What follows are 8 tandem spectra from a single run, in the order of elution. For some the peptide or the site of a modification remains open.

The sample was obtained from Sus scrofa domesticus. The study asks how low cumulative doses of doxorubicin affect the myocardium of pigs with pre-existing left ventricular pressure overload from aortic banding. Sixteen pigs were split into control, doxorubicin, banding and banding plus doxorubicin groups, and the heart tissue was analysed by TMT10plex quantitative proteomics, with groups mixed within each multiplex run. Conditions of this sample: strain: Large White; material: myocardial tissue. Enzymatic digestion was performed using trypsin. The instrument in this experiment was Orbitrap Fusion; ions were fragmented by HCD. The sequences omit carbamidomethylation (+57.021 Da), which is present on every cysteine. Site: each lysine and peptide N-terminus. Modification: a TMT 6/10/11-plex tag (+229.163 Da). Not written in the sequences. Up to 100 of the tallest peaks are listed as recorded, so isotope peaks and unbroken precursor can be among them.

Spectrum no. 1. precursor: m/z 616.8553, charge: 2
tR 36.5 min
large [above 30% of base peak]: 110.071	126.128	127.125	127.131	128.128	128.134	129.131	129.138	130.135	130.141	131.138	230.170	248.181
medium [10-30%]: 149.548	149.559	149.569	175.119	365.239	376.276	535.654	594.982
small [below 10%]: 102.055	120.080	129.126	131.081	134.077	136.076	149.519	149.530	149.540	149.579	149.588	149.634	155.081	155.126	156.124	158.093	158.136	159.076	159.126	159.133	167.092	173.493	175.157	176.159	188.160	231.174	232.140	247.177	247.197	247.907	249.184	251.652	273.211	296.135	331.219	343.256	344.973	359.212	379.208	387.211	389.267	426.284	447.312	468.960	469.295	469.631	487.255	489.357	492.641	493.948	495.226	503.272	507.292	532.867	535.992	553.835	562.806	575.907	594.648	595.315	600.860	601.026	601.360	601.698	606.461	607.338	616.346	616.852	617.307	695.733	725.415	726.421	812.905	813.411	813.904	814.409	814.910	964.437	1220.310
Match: none found

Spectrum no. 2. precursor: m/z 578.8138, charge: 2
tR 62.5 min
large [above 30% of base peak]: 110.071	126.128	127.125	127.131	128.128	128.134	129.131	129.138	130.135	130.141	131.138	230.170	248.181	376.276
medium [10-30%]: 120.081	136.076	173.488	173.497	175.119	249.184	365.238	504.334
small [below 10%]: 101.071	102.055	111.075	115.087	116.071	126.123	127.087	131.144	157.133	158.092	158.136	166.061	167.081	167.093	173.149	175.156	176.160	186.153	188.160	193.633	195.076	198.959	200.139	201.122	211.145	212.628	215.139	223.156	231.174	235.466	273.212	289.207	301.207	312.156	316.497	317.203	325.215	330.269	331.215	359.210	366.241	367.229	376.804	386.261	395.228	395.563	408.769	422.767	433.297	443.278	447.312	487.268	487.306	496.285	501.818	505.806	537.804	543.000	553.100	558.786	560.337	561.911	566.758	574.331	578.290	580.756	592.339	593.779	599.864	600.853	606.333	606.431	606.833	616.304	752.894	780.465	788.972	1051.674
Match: no reliable match

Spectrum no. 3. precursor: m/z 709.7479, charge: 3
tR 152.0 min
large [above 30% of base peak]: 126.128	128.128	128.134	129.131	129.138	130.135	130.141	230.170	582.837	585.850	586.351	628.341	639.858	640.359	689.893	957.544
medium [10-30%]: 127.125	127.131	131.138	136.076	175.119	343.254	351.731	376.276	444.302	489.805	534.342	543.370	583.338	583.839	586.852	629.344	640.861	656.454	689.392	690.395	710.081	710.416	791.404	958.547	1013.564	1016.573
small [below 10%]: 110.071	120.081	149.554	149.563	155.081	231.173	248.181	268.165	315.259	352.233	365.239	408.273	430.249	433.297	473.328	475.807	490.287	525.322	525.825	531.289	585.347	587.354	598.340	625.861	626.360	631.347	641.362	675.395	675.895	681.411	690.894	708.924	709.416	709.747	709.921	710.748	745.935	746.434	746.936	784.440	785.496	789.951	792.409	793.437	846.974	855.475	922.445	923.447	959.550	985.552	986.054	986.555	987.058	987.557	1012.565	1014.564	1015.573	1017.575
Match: not identified

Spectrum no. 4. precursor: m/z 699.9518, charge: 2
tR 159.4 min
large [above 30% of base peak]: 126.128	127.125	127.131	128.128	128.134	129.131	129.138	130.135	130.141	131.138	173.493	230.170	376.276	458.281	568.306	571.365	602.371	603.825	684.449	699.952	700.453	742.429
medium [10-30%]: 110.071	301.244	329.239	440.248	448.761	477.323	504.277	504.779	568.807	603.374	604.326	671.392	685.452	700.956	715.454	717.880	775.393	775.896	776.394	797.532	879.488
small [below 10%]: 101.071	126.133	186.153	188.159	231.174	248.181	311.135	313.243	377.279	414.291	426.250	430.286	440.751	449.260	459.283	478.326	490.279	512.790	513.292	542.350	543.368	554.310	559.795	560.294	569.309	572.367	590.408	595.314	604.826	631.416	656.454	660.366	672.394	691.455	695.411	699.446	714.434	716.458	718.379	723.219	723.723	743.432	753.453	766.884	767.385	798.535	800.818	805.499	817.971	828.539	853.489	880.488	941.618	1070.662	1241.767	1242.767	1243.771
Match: VELLLPEK, probability 0.95
Modified residues: only the fixed ones | Molecular formula: C60[13C]8H117N11[15N]2O17 | Explained intensity: 62% | Source protein: Mitochondrial pyruvate carrier (MPC2, A0A8D0Z006) | Order not fixed by the main ion series: P6-E7
Identified fragments: 376.276 y_1, 602.371 y_3, 715.454 y_4, 828.539 y_5, 941.618 y_6, 1070.662 y_7, 329.239 b_1, 458.281 b_2, 571.365 b_3, 684.449 b_4, 797.532 b_5, 301.244 a_1, 430.286 a_2, 543.368 a_3, 656.454 a_4, 699.952 p 2+, 230.170 intact tag, 126.128 tag reporter, 126.133 tag reporter, 127.125 tag reporter, 127.131 tag reporter, 128.128 tag reporter, 128.134 tag reporter, 129.131 tag reporter, 129.138 tag reporter, 130.135 tag reporter, 130.141 tag reporter, 131.138 tag reporter, 231.174 intact tag iso1, 377.279 y_1 iso1, 459.283 b_2 iso1, 572.367 b_3 iso1, 603.374 y_3 iso1, 685.452 b_4 iso1, 700.453 p 2+ iso1, 700.956 p 2+ iso2, 716.458 y_4 iso1, 798.535 b_5 iso1
Likely co-fragmented peptide: ALQEAHQQALDDLQAEEDKVNTLTK, 5+, precursor 699.98. Ions: 414.291 b_2, 477.323 y_2, 542.350 b_3, 590.408 y_3, 671.392 b_4, 691.455 y_4, 742.429 b_5, 805.499 y_5, 879.488 b_6

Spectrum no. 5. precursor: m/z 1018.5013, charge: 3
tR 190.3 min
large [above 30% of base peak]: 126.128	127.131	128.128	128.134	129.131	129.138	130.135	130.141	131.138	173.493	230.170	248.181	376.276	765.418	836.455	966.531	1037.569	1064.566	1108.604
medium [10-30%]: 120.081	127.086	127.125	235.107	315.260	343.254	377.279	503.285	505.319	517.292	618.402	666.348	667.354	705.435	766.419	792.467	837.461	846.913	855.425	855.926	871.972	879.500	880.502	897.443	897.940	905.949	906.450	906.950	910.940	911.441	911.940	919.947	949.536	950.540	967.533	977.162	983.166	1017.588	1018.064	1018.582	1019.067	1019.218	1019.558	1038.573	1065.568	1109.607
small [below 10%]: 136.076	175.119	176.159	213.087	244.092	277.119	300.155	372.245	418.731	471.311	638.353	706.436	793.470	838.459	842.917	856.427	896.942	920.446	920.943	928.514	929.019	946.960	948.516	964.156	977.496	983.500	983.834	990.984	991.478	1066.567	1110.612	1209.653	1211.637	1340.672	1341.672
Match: not identified

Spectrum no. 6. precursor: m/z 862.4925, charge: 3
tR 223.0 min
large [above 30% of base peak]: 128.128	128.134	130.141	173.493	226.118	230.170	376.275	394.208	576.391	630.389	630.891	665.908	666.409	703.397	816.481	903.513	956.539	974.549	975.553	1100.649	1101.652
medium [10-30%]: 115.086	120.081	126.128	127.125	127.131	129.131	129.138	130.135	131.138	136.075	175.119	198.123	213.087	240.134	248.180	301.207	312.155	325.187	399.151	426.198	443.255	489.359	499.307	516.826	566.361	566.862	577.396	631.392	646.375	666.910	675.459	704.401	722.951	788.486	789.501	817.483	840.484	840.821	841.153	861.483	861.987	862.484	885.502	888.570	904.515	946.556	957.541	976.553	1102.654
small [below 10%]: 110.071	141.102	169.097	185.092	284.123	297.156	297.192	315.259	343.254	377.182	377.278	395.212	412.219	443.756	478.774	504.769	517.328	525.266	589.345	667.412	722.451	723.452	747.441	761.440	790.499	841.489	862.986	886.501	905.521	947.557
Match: no confident match
Part of the spectrum fits: APTFGISAPQVSVPDVNVSLK, 3+, precursor 862.16. Ions: 376.275 y_1, 489.359 y_2, 499.307 b_3, 576.391 y_3, 646.375 b_4, 675.459 y_4, 703.397 b_5, 789.501 y_5, 816.481 b_6, 888.570 y_6, 903.513 b_7, 974.549 b_8, 1100.649 y_8

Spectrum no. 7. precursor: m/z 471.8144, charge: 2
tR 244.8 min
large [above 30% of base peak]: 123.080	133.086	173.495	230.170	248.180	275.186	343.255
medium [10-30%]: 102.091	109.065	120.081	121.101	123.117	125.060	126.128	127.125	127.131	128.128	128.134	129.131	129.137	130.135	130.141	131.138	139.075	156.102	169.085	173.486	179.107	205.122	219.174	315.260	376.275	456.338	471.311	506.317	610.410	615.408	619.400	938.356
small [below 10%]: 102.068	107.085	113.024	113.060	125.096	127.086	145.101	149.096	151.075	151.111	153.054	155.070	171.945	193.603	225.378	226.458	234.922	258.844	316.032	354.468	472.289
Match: no reliable match

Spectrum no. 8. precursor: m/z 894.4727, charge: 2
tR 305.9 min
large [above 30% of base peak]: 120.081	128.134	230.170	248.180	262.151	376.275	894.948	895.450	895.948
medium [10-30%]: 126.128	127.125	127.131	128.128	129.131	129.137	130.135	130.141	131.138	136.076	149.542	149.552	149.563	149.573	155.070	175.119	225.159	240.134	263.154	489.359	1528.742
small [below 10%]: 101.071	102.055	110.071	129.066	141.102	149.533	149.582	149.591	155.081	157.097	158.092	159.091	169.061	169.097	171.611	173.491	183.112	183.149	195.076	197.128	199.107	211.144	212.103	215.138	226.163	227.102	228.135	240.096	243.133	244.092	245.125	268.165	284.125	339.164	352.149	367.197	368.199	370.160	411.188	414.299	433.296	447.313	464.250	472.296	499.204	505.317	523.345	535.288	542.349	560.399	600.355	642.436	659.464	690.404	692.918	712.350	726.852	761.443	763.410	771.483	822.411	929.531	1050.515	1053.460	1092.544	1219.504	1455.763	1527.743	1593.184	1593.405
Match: unidentified